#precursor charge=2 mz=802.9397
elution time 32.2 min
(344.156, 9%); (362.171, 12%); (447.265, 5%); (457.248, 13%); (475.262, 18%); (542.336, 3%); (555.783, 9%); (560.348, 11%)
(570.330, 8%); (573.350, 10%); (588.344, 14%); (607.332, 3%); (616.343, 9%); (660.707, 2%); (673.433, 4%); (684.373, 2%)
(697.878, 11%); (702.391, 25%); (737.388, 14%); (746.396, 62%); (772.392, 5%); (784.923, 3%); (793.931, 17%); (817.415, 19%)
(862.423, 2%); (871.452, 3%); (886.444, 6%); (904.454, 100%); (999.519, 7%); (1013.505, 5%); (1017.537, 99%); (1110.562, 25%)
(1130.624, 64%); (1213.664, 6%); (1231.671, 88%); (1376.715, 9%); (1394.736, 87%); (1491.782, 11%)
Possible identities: {"LPYTLLSDEGNKVR": "confident, 99%"}
Elemental formula: C71H117N19O23; Calculated monoisotopic mass: 1603.8570 Da; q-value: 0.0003
Labelled peaks: 362.171 internal PYT, 447.265 a4, 457.248 b4-H2O, 475.262 b4, 560.348 a5, 570.330 b5-H2O, 573.350 y5, 588.344 b5, 607.332 y11-H2O 2+, 616.343 y11 2+, 684.373 y6-H2O, 697.878 y12 2+, 702.391 y6, 737.388 y13-H2O 2+, 746.396 y13 2+, 793.931 parent-H2O 2+, 817.415 y7, 886.444 y8-H2O, 904.454 y8, 999.519 y9-H2O, 1017.537 y9, 1130.624 y10, 1213.664 y11-H2O, 1231.671 y11, 1376.715 y12-H2O, 1394.736 y12, 1491.782 y13

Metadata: The sample was sourced from Arabidopsis thaliana. Experimental condition: strain: Col-0; time: 2.5 weeks growth; medium: soil, 16 hour photoperiod. Cleavage enzyme: trypsin. Recorded on Q Exactive.